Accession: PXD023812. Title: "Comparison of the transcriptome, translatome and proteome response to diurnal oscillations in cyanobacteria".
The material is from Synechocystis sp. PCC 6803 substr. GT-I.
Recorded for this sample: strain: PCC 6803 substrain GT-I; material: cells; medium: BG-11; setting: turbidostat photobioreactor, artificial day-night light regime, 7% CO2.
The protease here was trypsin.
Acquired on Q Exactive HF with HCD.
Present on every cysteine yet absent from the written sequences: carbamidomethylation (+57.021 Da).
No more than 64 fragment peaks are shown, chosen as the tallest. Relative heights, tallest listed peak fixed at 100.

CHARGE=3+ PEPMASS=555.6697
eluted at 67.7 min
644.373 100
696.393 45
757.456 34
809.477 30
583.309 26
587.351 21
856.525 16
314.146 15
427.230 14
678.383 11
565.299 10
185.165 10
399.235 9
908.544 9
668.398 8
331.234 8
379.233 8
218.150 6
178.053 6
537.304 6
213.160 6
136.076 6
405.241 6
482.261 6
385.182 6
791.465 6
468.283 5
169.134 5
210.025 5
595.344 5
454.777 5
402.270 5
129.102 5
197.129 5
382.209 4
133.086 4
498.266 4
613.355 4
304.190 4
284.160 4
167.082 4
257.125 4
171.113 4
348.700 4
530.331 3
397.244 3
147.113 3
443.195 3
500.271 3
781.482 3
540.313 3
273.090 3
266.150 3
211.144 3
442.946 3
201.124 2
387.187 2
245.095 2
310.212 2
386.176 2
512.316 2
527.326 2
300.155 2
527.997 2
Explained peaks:
* 129.102 = y1-H2O
* 147.113 = y1
* 169.134 = a2
* 171.113 = internal LG
* 185.165 = internal IV-CO
* 197.129 = b2
* 201.124 = y2-NH3
* 213.160 = internal IV
* 218.150 = y2
* 257.125 = internal GGAA
* 266.150 = b3-H2O
* 284.160 = b3
* 300.155 = internal LAD
* 331.234 = y3
* 379.233 = y9^2
* 387.187 = internal SLAD
* 397.244 = b4
* 402.270 = y4
* 468.283 = b5
* 530.331 = y6
* 565.299 = b6-H2O
* 583.309 = b6
* 587.351 = y7
* 644.373 = y8
* 668.398 = a7
* 678.383 = b7-H2O
* 696.393 = b7
* 757.456 = y9
* 781.482 = a8
* 791.465 = b8-H2O
* 809.477 = b8
* 856.525 = y10
* 908.544 = b9
Top hit: PVSLADLIVLGGGAAIAK (99%)
PTMs: none
Formula: C76H133N19O22
Precursor error: +0.0 ppm
Share of listed intensity explained: 74%
Cleavages seen: 15 of 17
Protein: Catalase-peroxidase (katG, P73911)
Protein positions: 550-567
Protein's organism: Synechocystis sp.
Order not fixed by the main ion series: P1-V2, G13-A14